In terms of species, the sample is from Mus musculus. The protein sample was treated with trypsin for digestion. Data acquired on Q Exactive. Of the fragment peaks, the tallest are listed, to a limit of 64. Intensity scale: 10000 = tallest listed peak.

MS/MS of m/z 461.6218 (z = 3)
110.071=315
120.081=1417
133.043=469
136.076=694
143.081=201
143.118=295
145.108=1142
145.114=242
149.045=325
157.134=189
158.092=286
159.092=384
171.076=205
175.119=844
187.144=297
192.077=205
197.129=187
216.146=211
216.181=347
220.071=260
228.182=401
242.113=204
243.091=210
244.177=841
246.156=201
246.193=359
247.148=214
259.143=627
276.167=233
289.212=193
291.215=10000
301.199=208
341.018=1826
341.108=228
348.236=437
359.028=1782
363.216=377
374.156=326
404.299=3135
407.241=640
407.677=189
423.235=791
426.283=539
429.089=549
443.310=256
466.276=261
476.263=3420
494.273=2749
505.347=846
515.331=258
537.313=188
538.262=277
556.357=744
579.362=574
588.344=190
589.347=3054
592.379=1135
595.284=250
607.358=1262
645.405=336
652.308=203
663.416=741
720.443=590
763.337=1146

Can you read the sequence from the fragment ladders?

Precursor: m/z 461.6218; charge: 3+; neutral mass: 1381.844 Da.

From a start of water plus a proton (19.018), the y ions read from the C-terminal end:
y1 291.215: +272.197 = K(+144.10)
y2 404.299: +113.084 = L/I
y3 505.347: +101.048 = T
y4 592.379: +87.032 = S
y5 663.416: +71.037 = A
Last y ion to whole peptide (MH+): 719.43 = a gap, not read here

Reading from the N-terminal end, the b series starts at a proton (1.007):
b1 244.177: +243.170 = V with the terminal +144.10
b2 407.241: +163.064 = Y
b3 494.273: +87.032 = S
b4 607.358: +113.085 = L/I
b5 720.443: +113.085 = L/I

Answer: the peptide is [+144.1021]-VYSILASTLK[+144.1021], with calculated mass 1381.842 Da. Note that the steps do not separate L from I.

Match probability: 99%
Peak identities: Imm-Y = 136.076; intact tag = 145.108; a1 = 216.181; b1 = 244.177; y1 = 291.215; y2 = 404.299; b2 = 407.241; a3 = 466.276; b3-18 = 476.263; b3 = 494.273; y3 = 505.347; a4 = 579.362; b4-18 = 589.347; y4 = 592.379; b4 = 607.358; y5-18 = 645.405; y5 = 663.416; b5 = 720.443